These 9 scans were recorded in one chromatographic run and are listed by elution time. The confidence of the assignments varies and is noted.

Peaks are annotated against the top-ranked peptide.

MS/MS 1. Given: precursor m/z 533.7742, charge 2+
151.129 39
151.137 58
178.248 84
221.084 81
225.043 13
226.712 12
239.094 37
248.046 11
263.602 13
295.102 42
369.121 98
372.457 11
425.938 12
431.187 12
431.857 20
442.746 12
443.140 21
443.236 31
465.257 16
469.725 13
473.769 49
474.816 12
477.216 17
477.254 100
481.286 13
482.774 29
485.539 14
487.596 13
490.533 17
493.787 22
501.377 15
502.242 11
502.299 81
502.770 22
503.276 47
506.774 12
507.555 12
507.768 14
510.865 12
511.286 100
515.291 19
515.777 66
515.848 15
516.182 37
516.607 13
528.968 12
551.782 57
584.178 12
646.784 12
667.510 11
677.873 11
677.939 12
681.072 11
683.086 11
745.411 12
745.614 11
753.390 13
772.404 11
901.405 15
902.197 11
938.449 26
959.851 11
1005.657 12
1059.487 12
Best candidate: no confident match

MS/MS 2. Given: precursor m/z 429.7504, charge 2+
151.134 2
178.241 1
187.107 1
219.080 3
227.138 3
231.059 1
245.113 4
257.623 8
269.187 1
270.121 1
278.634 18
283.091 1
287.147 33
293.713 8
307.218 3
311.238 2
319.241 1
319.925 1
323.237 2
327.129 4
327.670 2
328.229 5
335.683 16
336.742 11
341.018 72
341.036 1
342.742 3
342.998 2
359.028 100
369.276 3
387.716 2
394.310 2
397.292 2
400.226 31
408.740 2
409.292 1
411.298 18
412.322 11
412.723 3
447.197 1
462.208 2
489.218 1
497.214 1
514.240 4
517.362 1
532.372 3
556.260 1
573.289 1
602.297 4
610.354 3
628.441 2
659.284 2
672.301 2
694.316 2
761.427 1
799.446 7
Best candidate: unidentified

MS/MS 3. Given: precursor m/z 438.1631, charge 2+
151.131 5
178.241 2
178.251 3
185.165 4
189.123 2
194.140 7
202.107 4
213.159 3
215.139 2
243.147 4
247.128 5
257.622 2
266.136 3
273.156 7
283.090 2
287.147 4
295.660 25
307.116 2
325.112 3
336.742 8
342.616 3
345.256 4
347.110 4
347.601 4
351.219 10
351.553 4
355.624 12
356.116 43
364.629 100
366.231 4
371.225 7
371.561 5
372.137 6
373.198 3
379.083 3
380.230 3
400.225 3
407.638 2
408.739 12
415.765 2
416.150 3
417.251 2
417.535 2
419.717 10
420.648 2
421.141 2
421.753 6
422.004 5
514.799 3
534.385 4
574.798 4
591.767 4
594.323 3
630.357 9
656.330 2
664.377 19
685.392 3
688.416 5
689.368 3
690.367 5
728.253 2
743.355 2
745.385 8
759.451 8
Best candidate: no confident match

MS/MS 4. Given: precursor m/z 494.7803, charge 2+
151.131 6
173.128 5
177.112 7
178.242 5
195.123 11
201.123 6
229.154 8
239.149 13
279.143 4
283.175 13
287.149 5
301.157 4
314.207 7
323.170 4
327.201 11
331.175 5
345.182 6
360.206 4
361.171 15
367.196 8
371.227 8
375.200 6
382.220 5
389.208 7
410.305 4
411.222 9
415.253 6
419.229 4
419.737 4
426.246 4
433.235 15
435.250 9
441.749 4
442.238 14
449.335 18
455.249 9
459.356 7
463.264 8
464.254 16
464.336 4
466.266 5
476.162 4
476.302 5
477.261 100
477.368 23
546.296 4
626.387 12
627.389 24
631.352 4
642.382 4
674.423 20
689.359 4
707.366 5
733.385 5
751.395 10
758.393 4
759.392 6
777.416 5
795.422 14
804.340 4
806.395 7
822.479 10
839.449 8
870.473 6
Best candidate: no reliable match

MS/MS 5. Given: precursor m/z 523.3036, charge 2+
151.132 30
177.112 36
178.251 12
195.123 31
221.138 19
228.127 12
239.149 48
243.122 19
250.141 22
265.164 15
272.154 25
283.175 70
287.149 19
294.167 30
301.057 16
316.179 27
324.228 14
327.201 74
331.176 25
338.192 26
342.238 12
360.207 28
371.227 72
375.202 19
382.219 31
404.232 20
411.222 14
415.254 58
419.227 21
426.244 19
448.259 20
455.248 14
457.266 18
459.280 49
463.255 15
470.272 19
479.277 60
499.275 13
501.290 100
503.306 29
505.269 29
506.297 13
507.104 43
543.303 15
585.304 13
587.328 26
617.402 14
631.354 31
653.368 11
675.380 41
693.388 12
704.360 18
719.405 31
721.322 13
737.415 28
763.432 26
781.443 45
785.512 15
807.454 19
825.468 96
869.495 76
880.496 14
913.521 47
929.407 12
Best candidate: no peptide assigned

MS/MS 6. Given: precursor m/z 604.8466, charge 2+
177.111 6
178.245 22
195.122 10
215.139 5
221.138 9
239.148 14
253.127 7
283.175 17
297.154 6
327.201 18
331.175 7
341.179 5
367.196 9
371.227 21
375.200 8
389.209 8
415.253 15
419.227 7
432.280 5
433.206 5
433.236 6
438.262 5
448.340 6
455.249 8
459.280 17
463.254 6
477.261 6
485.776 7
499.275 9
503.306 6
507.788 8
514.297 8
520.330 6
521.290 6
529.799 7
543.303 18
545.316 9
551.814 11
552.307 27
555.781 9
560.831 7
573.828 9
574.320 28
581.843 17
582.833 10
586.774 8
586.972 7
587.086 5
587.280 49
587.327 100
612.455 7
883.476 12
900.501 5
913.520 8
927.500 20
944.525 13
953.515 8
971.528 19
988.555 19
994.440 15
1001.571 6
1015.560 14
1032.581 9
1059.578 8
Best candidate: unassigned

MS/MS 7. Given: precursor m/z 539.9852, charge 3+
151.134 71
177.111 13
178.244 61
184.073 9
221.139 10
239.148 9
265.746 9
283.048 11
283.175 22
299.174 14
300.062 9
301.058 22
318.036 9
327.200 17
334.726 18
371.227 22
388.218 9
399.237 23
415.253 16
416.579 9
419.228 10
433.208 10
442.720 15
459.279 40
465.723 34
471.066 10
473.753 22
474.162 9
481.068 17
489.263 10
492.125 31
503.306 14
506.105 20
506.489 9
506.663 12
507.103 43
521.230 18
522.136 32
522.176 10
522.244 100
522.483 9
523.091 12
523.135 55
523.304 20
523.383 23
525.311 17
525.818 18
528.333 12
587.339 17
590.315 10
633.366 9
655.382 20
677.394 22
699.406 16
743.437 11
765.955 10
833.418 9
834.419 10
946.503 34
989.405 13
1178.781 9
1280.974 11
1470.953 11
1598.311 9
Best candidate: not identified

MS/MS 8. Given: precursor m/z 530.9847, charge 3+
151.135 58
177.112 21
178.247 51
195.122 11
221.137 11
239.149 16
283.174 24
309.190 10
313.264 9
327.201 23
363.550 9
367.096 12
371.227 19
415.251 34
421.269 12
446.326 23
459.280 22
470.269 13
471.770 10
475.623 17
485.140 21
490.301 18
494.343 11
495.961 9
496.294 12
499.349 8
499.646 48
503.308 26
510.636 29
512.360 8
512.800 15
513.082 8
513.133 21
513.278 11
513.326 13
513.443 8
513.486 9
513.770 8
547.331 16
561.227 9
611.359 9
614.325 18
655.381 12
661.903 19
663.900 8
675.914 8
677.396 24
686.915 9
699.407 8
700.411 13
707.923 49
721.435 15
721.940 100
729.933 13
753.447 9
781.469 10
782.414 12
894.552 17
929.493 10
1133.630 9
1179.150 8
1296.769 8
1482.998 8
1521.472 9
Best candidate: not identified

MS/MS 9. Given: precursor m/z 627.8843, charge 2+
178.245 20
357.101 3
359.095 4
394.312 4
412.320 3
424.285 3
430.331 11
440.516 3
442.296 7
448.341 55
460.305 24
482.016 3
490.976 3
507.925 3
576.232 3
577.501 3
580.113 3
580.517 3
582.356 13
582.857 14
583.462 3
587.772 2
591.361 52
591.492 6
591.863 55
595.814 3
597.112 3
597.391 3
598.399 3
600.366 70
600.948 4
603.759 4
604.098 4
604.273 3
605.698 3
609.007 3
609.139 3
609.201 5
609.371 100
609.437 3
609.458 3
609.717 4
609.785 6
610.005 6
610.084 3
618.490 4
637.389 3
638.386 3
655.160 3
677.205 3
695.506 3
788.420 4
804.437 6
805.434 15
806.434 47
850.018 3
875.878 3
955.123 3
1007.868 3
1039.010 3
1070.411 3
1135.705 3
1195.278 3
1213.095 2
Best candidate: unassigned

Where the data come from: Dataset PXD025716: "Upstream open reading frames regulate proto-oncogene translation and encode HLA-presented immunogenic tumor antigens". Sample organism: Homo sapiens. Experimental condition: material: CD34-enriched hematopoietic progenitor cells from mobilized blood; clinical group: benign (no hematological malignancy); extract: HLA class I peptides (W6/32 immunoaffinity); method: nano-LC-MS/MS, Orbitrap Fusion Lumos, CID, positive. The peptides under study were measured in the absence of a protease digestion step. Frag. method: CID.